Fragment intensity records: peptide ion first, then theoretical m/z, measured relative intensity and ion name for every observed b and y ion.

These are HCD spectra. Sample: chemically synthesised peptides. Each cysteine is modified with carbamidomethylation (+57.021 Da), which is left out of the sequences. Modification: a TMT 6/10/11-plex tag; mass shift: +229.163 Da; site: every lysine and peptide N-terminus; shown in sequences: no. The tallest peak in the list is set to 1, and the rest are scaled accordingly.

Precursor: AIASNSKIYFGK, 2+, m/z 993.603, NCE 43
301.207 [1.000] [b1]; 376.276 [0.220] [y1]; 414.291 [0.480] [b2]; 433.297 [0.270] [y2]; 485.328 [0.280] [b3]
565.850 [0.090] [b7++]; 572.361 [0.140] [b4]; 580.366 [0.160] [y3]; 622.392 [0.020] [b8++]; 686.403 [0.120] [b5]
743.429 [0.180] [y4]; 773.435 [0.130] [b6]; 856.513 [0.070] [y5]; 1130.693 [0.100] [b7]; 1213.771 [0.020] [y6]
1243.777 [0.020] [b8]

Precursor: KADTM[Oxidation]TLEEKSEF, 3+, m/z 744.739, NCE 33
166.086 [0.030] [y1]; 294.218 [0.040] [b1++]; 329.736 [0.050] [b2++]; 387.250 [1.000] [b3++]; 437.774 [0.130] [b4++]
511.291 [0.100] [b5++]; 561.815 [0.130] [b6++]; 618.357 [0.140] [b7++]; 682.878 [0.120] [b8++]; 739.419 [0.290] [y4]
747.400 [0.070] [b9++]; 773.492 [0.090] [b3]; 868.461 [0.170] [y5]; 874.540 [0.030] [b4]; 997.504 [0.240] [y6]
1021.575 [0.020] [b5]; 1110.588 [0.140] [y7]; 1211.636 [0.080] [y8]; 1459.719 [0.030] [y10]

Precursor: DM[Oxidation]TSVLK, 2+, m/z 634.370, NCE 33
345.197 [0.860] [b1]; 376.276 [1.000] [y1]; 489.360 [0.540] [y2]; 492.233 [0.180] [b2]; 588.428 [0.260] [y3]
593.280 [0.100] [b3]; 675.460 [0.850] [y4]; 680.312 [0.150] [b4]; 776.508 [0.290] [y5]; 779.381 [0.160] [b5]
892.465 [0.200] [b6]; 923.543 [0.130] [y6]

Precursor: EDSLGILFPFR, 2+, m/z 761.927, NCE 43
175.119 [0.490] [y1]; 322.187 [0.040] [y2]; 359.213 [0.250] [b1]; 419.240 [0.280] [y3]; 474.240 [0.480] [b2]
561.272 [0.250] [b3]; 566.309 [0.140] [y4]; 674.356 [0.180] [b4]; 679.393 [0.090] [y5]; 731.377 [1.000] [b5]
792.477 [0.040] [y6]; 844.461 [0.610] [b6]; 849.498 [0.100] [y7]; 957.545 [0.260] [b7]; 962.582 [0.050] [y8]
1049.614 [0.340] [y9]; 1104.614 [0.060] [b8]; 1164.641 [0.100] [y10]

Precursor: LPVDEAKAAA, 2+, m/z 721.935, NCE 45
343.254 [1.000] [b1]; 440.307 [0.110] [b2]; 539.375 [0.070] [b3]; 589.387 [0.250] [y4]; 606.374 [0.050] [b7++]
641.892 [0.020] [b8++]; 654.402 [0.270] [b4]; 660.424 [0.180] [y5]; 783.445 [0.150] [b5]; 789.467 [0.170] [y6]
854.482 [0.060] [b6]; 904.494 [0.110] [y7]; 1003.562 [0.040] [y8]; 1100.615 [0.210] [y9]

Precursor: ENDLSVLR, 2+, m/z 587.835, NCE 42
175.119 [1.000] [y1]; 288.203 [0.090] [y2]; 359.213 [0.150] [b1]; 387.271 [0.040] [y3]; 473.256 [0.080] [b2]
474.303 [0.050] [y4]; 587.388 [0.380] [y5]; 588.283 [0.420] [b3]; 701.367 [0.140] [b4]; 788.399 [0.290] [b5]
816.457 [0.070] [y7]; 887.467 [0.070] [b6]

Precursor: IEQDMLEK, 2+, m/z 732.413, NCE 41
343.254 [0.490] [b1]; 376.276 [0.660] [y1]; 472.297 [0.450] [b2]; 505.318 [0.280] [y2]; 600.355 [0.140] [b3]
618.402 [0.180] [y3]; 715.382 [1.000] [b4]; 749.443 [0.260] [y4]; 846.423 [0.330] [b5]; 864.470 [0.060] [y5]
959.507 [0.120] [b6]; 992.528 [0.040] [y6]; 1088.550 [0.080] [b7]; 1121.571 [0.060] [y7]

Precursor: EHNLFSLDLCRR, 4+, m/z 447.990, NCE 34
175.119 [0.110] [y1]; 246.129 [0.020] [y3++]; 248.639 [0.320] [b2++]; 302.671 [0.580] [y4++]; 305.661 [0.890] [b3++]
331.220 [0.050] [y2]; 359.213 [0.300] [b1]; 360.185 [0.070] [y5++]; 362.203 [0.160] [b4++]; 416.727 [0.090] [y6++]
460.243 [0.730] [y7++]; 491.251 [0.020] [y3]; 496.272 [0.520] [b2]; 533.777 [1.000] [y8++]; 590.319 [0.300] [y9++]
604.335 [0.030] [y4]; 610.315 [0.160] [b3]; 647.340 [0.140] [y10++]; 723.399 [0.020] [b4]